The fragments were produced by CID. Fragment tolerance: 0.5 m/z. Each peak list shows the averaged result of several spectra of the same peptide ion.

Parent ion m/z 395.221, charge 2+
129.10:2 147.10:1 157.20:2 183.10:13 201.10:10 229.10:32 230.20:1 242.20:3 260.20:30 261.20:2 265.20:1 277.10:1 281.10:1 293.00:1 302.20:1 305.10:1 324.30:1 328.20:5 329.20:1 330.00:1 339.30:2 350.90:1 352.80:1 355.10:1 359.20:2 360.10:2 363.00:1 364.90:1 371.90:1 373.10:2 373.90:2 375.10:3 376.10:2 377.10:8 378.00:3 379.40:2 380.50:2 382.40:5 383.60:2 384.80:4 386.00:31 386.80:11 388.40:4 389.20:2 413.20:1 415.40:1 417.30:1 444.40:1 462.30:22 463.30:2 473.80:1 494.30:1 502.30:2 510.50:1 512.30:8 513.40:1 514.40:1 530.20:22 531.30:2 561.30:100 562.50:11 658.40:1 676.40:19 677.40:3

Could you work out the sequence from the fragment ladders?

Precursor m/z 395.221, charge 2+, neutral mass 788.427 Da.

y series | from C-terminus | start H2O + H+ (19.018):
y2 260.20: +241.18 = a gap, perhaps K/Q + L/I
y3 375.10: +114.90 = D
y4 462.30: +87.20 = S
y5 561.30: +99.00 = V
y6 676.40: +115.10 = D
Last y ion to whole peptide (MH+): 113.03 = L/I

From a start of one proton (1.007), the b ions read from the N-terminal end:
b2 229.10: +228.09 = a gap, perhaps D + L/I, or E + V, or M + P, or N + N
b3 328.20: +99.10 = V
b5 530.20: +202.00 = a gap, perhaps A + M, or C + V, or D + S, or T + T
From the final b ion to the full peptide (MH+, water subtracted): 241.22 = a gap, perhaps K/Q + L/I

These singly charged ions give only part of the sequence: LDVSD<gap 241.18>. L stands for leucine or isoleucine, which have the same mass.

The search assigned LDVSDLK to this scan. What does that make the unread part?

- LK: calculated 241.179, observed 241.18
Its calculated mass is 788.428 Da, and the precursor gives 788.427.

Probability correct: 0.99
Peak annotations:
201.10 a2
229.10 b2
242.20 y2-H2O
260.20 y2
328.20 b3
375.10 y3
386.00 p-H2O^2+
462.30 y4
463.30 y4 isotope
512.30 b5-H2O
513.40 b5-H2O isotope
530.20 b5
531.30 b5 isotope
561.30 y5
676.40 y6
677.40 y6 isotope